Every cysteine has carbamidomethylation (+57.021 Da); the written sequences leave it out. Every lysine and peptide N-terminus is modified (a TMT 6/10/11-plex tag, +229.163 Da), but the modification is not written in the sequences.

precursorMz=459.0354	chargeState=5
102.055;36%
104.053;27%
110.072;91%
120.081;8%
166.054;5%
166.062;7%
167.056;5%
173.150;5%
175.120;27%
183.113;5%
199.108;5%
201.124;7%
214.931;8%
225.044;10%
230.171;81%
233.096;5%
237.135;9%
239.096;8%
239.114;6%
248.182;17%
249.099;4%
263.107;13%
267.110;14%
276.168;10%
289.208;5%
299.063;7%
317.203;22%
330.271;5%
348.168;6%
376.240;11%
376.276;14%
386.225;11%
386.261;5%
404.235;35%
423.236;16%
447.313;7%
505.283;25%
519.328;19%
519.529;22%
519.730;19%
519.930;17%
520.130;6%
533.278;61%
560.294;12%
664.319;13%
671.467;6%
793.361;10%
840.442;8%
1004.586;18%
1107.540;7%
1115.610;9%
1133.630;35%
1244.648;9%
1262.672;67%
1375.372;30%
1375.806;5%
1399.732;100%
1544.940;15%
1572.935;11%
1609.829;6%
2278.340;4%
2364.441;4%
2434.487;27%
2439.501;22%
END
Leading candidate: SSEMEVHEESKHFTR
Conf.: confident
Mods: only the fixed ones | Elemental formula: C92[13C]8H157N25[15N]2O32S | Explained intensity: 67% | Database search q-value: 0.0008 | From protein: Phosphatase and actin regulator 4 (PHACTR4, Q8IZ21) | Residues: 684-698 | Organism: Homo sapiens | Measured neutral mass: 2290.141 Da | Stretches of unproven order: S10-K11
What each peak is:
- 175.120: y(1) +R
- 276.168: y(2) +T
- 423.236: y(3) +F
- 560.294: y(4) +H
- 1004.586: y(6) +SK
- 1133.630: y(7) +E
- 1262.672: y(8) +E
- 1399.732: y(9) +H
- 317.203: b(1) +S
- 404.235: b(2) +S
- 533.278: b(3) +E
- 664.319: b(4) +M
- 793.361: b(5) +E
- 1115.610: y(7)-H2O
- 1609.829: y(11)-H2O
- 386.225: b(2)-H2O
- 289.208: a(1)
- 376.240: a(2)
- 505.283: a(3)
- 237.135: int. VH
- 239.114: int. HE-CO
- 249.099: int. HE-H2O
- 267.110: int. HE
- 102.055: immonium E
- 104.053: immonium M
- 110.072: immonium H
- 120.081: immonium F
- 230.171: tag ion

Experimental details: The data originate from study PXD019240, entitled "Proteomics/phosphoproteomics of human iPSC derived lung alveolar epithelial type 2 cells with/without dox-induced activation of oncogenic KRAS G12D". The sample was obtained from Homo sapiens. Experimental condition: strain: iPSC line with NKX2-1 GFP and SFTPC tdTomato reporters; material: iPSC-derived alveolar epithelial type 2 cells; genotype: doxycycline-inducible KRAS G12D in AAVS1; extract: whole proteome; tmt mix: doxycycline vs vehicle. The enzyme used for digestion was trypsin. Recorded on Q Exactive HF-X. The peak lists were processed by MaxQuant, which moves fragments of known charge to their 1+ m/z.